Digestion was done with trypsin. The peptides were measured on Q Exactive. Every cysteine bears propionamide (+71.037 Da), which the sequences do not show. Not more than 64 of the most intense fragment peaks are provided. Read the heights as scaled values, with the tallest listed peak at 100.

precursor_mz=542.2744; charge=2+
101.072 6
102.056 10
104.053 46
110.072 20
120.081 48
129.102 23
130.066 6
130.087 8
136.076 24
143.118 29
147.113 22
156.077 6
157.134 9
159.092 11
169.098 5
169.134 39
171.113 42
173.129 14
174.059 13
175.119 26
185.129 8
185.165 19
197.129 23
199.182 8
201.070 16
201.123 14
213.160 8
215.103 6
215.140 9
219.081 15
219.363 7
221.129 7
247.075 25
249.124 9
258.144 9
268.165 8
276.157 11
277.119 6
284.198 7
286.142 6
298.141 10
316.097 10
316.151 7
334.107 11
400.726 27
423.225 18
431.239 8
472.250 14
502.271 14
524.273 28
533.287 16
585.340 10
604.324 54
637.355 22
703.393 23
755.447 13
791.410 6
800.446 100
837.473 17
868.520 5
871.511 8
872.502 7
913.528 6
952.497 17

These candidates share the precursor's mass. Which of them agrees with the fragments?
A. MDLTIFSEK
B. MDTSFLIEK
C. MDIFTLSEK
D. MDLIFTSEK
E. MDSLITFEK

The answer is E.

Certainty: 99%
What each peak is: 147.113 -> y1 +K, 276.157 -> y2 +E, 423.225 -> y3 +F, 524.273 -> y4 +T, 637.355 -> y5 +I, 837.473 -> y7 +SL, 952.497 -> y8 +D, 247.075 -> b2 +MD, 334.107 -> b3 +S, 129.102 -> y1-H2O, 130.087 -> y1-NH3, 258.144 -> y2-H2O, 316.097 -> b3-H2O, 219.081 -> a2, 298.141 -> DSL-H2O internal, 316.151 -> DSL internal, 102.056 -> imm(E), 104.053 -> imm(M), 120.081 -> imm(F)